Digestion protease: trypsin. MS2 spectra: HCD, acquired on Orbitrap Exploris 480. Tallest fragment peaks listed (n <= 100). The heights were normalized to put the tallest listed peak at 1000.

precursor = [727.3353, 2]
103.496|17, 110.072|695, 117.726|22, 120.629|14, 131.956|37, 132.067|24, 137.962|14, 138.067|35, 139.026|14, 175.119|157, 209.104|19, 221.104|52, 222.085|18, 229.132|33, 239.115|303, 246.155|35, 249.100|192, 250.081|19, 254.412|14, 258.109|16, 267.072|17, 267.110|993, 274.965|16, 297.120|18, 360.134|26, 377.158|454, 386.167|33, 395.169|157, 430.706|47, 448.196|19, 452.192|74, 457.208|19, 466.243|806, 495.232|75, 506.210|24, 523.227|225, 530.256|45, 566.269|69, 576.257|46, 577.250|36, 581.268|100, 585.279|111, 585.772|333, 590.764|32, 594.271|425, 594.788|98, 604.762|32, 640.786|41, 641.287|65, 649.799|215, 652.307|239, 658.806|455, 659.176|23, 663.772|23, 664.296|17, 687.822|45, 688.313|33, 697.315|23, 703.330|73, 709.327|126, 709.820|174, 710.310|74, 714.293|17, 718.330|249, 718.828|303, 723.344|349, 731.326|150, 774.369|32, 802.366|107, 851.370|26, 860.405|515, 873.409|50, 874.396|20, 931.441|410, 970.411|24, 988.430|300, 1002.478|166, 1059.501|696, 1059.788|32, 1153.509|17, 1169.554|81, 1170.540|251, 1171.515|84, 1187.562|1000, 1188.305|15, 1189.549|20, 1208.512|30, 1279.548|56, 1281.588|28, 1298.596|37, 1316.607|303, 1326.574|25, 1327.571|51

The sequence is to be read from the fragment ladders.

Taking the precursor at m/z 727.3353 with its charge of 2+, we get a neutral mass of 1452.656 Da.

y series | from C-terminus | start H2O + H+ (19.018):
y1 175.119: +156.101 = R
y2 246.155: +71.036 = A
y4 466.243: +220.088 = possibly G + Y
y5 581.268: +115.025 = D
y6 652.307: +71.039 = A
y7 723.344: +71.037 = A
y8 860.405: +137.061 = H
y9 931.441: +71.036 = A
y10 1002.478: +71.037 = A
y11 1059.501: +57.023 = G
y12 1187.562: +128.061 = Q
y13 1316.607: +129.045 = E
MH+ minus the last y ion: 137.06 = H

Beginning at a proton (1.007), read the b ions from the N-terminus:
b2 267.110: +266.103 = possibly E + H
b3 395.169: +128.059 = Q
b4 452.192: +57.023 = G
b5 523.227: +71.035 = A
b6 594.271: +71.044 = A
b7 731.326: +137.055 = H
b8 802.366: +71.040 = A
b9 873.409: +71.043 = A
b10 988.430: +115.021 = D
b12 1208.512: +220.082 = possibly G + Y
b13 1279.548: +71.036 = A
Last b ion to MH+ minus water: 156.10 = R

From these steps alone: HEQGAAHAAD(220.082 Da)AR.

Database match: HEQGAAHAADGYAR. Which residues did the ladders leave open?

220.082 = GY (calculated 220.085)
The whole peptide comes to 1452.649 Da, against 1452.656 measured.

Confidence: 99%
Ion assignments:
* 110.072 = imm(H)
* 175.119 = y1+
* 209.104 = internal AH
* 229.132 = y2-NH3+
* 239.115 = a2+
* 246.155 = y2+
* 249.100 = b2-H2O+
* 258.109 = internal EQ
* 267.110 = b2+
* 377.158 = b3-H2O+
* 386.167 = internal EQGA
* 395.169 = b3+
* 430.706 = y8++
* 452.192 = b4+
* 466.243 = y4+
* 495.232 = a5+
* 523.227 = b5+
* 530.256 = y11++
* 566.269 = a6+
* 576.257 = b6-H2O+
* 581.268 = y5+
* 585.279 = y12-H2O++
* 585.772 = y12-NH3++
* 594.271 = b6+
* 604.762 = b12++
* 649.799 = y13-H2O++
* 652.307 = y6+
* 658.806 = y13++
* 703.330 = a7+
* 714.293 = b7-NH3+
* 718.330 = precursor-H2O++
* 718.828 = precursor-NH3++
* 723.344 = y7+
* 731.326 = b7+
* 774.369 = a8+
* 802.366 = b8+
* 860.405 = y8+
* 873.409 = b9+
* 931.441 = y9+
* 970.411 = b10-H2O+
* 988.430 = b10+
* 1002.478 = y10+
* 1059.501 = y11+
* 1169.554 = y12-H2O+
* 1170.540 = y12-NH3+
* 1187.562 = y12+
* 1208.512 = b12+
* 1279.548 = b13+
* 1298.596 = y13-H2O+
* 1316.607 = y13+